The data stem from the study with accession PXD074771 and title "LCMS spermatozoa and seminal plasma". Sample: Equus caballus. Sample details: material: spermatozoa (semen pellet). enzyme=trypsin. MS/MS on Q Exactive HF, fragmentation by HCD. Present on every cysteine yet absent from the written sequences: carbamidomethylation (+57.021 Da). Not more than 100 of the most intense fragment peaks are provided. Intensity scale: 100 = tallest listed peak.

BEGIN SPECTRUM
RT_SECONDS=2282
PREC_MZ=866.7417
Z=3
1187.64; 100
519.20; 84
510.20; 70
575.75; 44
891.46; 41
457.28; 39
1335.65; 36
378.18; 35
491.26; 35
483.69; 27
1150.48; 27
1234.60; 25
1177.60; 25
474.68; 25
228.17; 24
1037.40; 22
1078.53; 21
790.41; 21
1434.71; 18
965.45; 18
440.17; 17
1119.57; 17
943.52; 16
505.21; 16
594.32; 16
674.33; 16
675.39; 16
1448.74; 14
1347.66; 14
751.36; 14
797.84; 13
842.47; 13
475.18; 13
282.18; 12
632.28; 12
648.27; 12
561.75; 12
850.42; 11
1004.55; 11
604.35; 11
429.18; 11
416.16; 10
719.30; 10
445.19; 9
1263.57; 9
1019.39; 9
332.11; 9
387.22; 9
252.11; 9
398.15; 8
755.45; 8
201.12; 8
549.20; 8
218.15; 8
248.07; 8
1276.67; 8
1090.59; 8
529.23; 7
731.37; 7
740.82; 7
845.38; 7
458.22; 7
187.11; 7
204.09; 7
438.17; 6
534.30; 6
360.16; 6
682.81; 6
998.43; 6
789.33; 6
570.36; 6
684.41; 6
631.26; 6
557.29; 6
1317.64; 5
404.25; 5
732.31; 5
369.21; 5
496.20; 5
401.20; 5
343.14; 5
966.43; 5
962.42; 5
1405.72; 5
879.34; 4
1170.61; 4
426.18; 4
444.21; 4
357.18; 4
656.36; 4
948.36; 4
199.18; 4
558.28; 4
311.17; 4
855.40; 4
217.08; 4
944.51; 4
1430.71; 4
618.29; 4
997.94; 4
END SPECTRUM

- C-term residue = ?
  Lysine (K).

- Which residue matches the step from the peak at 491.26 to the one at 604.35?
  Delta = 113.09; match: leucine or isoleucine (L/I) (residue mass 113.08).

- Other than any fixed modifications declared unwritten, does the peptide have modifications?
  None.

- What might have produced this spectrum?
  1. NHCHVACSALLTDDLTDAIICAK, confident, 99%

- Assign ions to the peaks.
  y2: 218.15
y3: 378.18
y4: 491.26
y5: 604.35
y6: 675.39
y7: 790.41
y8: 891.46
y9: 1004.55
y10: 1119.57
y11: 1234.60
y12: 1335.65
y13: 1448.74
b2: 252.11
b4: 549.20
b5: 648.27
b6: 719.30
b6++: 360.16
b7: 879.34
b7++: 440.17
b8++: 483.69
b9: 1037.40
b9++: 519.20
b10: 1150.48
b10++: 575.75
b11: 1263.57
b11++: 632.28
b12++: 682.81
b14++: 797.84
b17++: 962.42
b18++: 997.94
y2-NH3: 201.12
y12-H2O: 1317.64
y13-H2O: 1430.71
b8-H2O: 948.36
b8-H2O++: 474.68
b8-NH3++: 475.18
b9-H2O: 1019.39
b9-H2O++: 510.20
b14-NH3++: 789.33
b15-H2O++: 845.38
int. TD: 217.08
int. CS: 248.07
int. TDD: 332.11
int. LTDA: 401.20
int. LTDD: 445.19
Another precursor seems to contribute: VSISCPFTSANLPNVK (2+, m/z 867.45): b2 187.11, b4 387.22, y4 457.28, y5 570.36, y6 684.41, y8 842.47, y9 943.52, y10 1090.59, y11 1187.64, y12 1347.66, y13 1434.71